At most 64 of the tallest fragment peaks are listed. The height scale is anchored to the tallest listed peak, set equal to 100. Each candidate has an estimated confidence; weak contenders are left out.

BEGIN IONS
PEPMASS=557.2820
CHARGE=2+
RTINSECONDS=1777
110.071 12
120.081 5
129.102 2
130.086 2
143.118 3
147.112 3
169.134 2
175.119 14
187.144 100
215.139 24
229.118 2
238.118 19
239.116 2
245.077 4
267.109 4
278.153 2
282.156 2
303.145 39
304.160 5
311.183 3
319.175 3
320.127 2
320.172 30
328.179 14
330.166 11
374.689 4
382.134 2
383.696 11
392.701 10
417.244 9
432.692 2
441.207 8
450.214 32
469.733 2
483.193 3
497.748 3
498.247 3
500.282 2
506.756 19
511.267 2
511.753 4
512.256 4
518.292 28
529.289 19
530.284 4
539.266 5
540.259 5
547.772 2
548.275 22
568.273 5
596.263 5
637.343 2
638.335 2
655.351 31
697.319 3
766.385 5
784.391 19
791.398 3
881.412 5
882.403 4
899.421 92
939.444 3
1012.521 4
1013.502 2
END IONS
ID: TLDEHTLER (99%)
Molecular formula: C46H76N14O18; Mass error: +2.9 ppm; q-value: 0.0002; Source protein: Sulfotransferase 1B1 (Sult1b1, P52847); Residues: 215-223; Taxon: Rattus norvegicus; Measured neutral mass: 1112.549 Da; Stretches of unproven order: none
Assigned peaks: 187.144 = a2, 899.421 = y7, 450.214 = y7++, 655.351 = y5, 518.292 = y4, 215.139 = b2, 548.275 = p-H2O++, 506.756 = y8++, 784.391 = y6, 175.119 = y1, 328.179 = y5++, 110.071 = imm(H), 330.166 = b3, 383.696 = y6-H2O++, 392.701 = y6++, 417.244 = y3, 441.207 = y7-H2O++, 881.412 = y7-H2O, 596.263 = b5, 766.385 = y6-H2O, 568.273 = a5, 304.160 = y2, 882.403 = y7-NH3, 245.077 = internal DE, 267.109 = internal EH, 939.444 = b8, 498.247 = y8-NH3++, 497.748 = y8-H2O++, 697.319 = b6, 319.175 = y5-H2O++, 382.134 = internal DEH, 229.118 = internal LD, 637.343 = y5-H2O, 500.282 = y4-H2O

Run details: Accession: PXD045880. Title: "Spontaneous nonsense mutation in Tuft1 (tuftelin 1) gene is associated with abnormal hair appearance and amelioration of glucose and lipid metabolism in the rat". The sample is from Rattus norvegicus. Conditions of this sample: strain: BXH6 recombinant inbred; material: liver; genotype: Tuft1 nonsense mutant. Protease for the digest: trypsin. Instrument and fragmentation method: Orbitrap Exploris 480, HCD.